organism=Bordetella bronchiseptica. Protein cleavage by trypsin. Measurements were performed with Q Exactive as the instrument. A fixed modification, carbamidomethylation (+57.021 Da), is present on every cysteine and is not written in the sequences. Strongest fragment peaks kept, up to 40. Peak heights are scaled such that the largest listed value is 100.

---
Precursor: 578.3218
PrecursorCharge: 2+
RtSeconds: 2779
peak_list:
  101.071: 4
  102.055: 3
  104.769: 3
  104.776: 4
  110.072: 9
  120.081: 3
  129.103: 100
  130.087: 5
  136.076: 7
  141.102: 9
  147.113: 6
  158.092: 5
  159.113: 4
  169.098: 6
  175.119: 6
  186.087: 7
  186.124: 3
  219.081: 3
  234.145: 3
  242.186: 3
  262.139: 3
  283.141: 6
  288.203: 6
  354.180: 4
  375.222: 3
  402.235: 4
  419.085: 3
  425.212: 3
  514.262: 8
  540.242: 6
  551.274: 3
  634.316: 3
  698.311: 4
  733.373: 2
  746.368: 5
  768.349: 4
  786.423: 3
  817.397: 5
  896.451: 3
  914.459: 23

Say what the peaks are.
y1-18 (129.10), y9 (914.46), y1 (147.11), y7 (746.37), y8 (817.40), y1-17 (130.09), y2 (262.14), b2 (242.19), y3 (375.22), y9-18 (896.45)

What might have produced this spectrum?
IKPANAADLDK (secure, 99%)

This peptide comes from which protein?
Glycine cleavage system H protein (gcvH, A0ABR4RM29), residues 102 to 112.